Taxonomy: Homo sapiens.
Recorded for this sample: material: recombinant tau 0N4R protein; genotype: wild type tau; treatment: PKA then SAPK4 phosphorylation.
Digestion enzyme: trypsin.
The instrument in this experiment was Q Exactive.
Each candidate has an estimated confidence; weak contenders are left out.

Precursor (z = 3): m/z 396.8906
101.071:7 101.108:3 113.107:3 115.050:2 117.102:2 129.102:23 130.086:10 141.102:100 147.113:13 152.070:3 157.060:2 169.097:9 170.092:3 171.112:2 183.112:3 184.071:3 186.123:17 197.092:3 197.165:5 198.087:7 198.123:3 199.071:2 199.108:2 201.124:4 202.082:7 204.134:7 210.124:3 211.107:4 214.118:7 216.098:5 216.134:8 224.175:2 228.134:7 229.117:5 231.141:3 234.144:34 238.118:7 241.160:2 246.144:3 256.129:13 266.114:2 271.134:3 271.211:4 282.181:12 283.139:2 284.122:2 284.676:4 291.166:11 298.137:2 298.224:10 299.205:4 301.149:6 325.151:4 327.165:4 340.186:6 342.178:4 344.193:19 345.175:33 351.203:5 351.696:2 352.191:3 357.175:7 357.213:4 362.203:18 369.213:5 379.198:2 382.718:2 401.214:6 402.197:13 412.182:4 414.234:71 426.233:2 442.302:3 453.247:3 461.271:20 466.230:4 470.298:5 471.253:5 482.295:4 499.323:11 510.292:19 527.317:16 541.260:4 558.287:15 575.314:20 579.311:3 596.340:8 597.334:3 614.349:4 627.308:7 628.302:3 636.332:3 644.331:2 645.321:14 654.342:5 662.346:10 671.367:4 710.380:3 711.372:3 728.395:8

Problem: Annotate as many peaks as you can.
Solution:
- 147.113: y1
- 234.144: y2
- 362.203: y3
- 461.271: y4
- 231.141: y4(2+)
- 575.314: y5
- 662.346: y6
- 186.123: b1
- 299.205: b2
- 414.234: b3
- 527.317: b4
- 614.349: b5
- 728.395: b6
- 129.102: y1-H2O
- 130.086: y1-NH3
- 216.134: y2-H2O
- 344.193: y3-H2O
- 345.175: y3-NH3
- 558.287: y5-NH3
- 644.331: y6-H2O
- 645.321: y6-NH3
- 282.181: b2-NH3
- 141.102: b2-H2O(2+)
- 199.108: b3-NH3(2+)
- 510.292: b4-NH3
- 596.340: b5-H2O
- 710.380: b6-H2O
- 711.372: b6-NH3
- 271.211: a2
- 499.323: a4
- 183.112: internal LS-H2O
- 184.071: internal SN-H2O
- 198.087: internal QS-H2O
- 201.124: internal LS
- 202.082: internal SN
- 214.118: internal NV
- 216.098: internal QS
- 228.134: internal VQ
- 229.117: internal LD
- 283.139: internal SNV-H2O
- 301.149: internal SNV
- 342.178: internal NVQ
- 101.071: imm. Q
- 101.108: imm. K

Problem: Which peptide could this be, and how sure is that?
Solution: (+57.02)-KLDLSNVQSK
Certainty: good, 85%
Competing matches: K(+57.02)LDLSNVQSK, speculative, 5%
These differ only in where the modification sits.

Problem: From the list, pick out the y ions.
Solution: y1, y2, y3, y4, y5 and y6.

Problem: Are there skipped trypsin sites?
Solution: The enzyme failed to cut after K1, giving a count of 1.